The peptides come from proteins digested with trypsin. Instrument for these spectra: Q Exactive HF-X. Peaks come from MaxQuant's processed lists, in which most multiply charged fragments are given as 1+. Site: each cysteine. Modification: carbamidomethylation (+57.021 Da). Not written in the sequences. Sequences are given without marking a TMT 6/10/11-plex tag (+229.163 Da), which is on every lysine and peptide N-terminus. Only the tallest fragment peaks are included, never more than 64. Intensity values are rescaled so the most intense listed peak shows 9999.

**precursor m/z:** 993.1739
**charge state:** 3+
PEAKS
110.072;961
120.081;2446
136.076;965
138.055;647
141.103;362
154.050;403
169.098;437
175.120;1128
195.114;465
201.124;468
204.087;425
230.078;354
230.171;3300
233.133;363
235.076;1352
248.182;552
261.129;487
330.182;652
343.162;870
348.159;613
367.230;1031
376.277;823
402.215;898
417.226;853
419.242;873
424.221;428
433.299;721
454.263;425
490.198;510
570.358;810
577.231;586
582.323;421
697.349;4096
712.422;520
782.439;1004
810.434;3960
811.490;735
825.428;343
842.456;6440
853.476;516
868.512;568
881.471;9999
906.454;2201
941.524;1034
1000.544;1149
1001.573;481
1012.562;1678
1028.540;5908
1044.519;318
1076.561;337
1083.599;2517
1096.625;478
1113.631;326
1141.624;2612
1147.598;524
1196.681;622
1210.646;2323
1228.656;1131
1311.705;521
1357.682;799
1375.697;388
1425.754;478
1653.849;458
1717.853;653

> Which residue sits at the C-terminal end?
Arginine, i.e. R.

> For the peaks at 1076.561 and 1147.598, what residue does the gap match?
The spacing of 71.037 matches alanine (A), whose residue mass is 71.037.

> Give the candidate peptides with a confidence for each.
HSQDLAFLSM[Oxidation]LNDIAAVPATAM[Oxidation]PFR, confident, 99%

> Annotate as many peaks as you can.
175.120: y1 | 419.242: y3 | 906.454: y8 | 1076.561: y10 | 1147.598: y11 | 367.230: b1 | 454.263: b2 | 582.323: b3 | 697.349: b4 | 810.434: b5 | 881.471: b6 | 1028.540: b7 | 1141.624: b8 | 1228.656: b9 | 1375.697: b10 | 1717.853: b13 | 402.215: y3-NH3 | 842.456: y8-CH4SO | 941.524: y9-CH4SO | 1012.562: y10-CH4SO | 1083.599: y11-CH4SO | 1196.681: y12-CH4SO | 1311.705: y13-CH4SO | 1425.754: y14-CH4SO | 1210.646: b9-H2O | 1357.682: b10-H2O | 1653.849: b13-CH4SO | 782.439: a5 | 853.476: a6 | 1000.544: a7 | 1113.631: a8 | 141.103: internal PA-CO | 169.098: internal PA | 201.124: internal LS | 230.078: internal ND | 233.133: internal M[Oxidation]L-CO | 235.076: internal SM[Oxidation] | 261.129: internal M[Oxidation]L | 343.162: internal LND | 348.159: internal LSM[Oxidation] | 490.198: internal M[Oxidation]LND | 110.072: immonium H | 120.081: immonium F | 230.171: whole tag

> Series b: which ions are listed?
b1, b2, b3, b4, b5, b6, b7, b8, b9, b10 and b13.

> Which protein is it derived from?
Fatty acid synthase (FASN, P49327), residues 444 to 468.

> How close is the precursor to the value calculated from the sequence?
-1.4 ppm, based on a calculated m/z of 993.1753.

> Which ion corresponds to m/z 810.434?
The signal at m/z 810.434 is annotated b5: the first 5 residues (HSQDL), charge 1+.